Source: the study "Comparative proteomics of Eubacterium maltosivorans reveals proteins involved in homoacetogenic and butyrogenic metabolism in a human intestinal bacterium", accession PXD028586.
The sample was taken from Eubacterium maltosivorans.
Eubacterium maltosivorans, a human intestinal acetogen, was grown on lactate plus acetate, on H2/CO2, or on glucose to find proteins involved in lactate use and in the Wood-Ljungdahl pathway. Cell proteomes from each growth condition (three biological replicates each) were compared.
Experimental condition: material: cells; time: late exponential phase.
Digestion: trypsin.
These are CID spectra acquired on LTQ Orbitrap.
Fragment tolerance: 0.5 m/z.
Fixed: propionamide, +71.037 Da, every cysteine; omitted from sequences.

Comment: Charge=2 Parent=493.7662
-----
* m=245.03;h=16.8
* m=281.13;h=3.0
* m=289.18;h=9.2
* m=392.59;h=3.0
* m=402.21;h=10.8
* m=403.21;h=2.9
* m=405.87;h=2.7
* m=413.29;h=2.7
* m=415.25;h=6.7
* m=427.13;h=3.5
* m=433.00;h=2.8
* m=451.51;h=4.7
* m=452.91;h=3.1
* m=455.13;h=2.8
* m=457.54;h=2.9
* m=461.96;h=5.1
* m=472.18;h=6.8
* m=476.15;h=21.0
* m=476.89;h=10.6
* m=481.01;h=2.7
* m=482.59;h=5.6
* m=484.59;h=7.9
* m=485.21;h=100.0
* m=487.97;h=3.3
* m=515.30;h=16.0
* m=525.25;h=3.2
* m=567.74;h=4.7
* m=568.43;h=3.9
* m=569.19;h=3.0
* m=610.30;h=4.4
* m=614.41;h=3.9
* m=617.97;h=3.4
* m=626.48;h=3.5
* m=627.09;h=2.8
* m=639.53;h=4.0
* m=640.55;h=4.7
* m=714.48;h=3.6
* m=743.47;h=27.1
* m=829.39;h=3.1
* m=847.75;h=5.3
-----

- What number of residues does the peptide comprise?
  A total of 8 residues.

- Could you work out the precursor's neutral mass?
  985.518 Da; that is (m/z − 1.00728) times 2.

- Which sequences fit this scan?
  QDDILLNR
Probability: 95%
Also possible: none

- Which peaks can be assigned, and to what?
  289.18 is y2; 402.21 is y3; 403.21 is y3 isotope; 455.13 is b4-17; 472.18 is b4; 485.21 is parent-18^2+; 515.30 is y4; 743.47 is y6

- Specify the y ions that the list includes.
  y2, y3, y4 and y6.

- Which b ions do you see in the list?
  b4.

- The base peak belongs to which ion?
  The peak at m/z 485.21 is assigned to parent-18^2+, which represents the whole peptide after loss of water.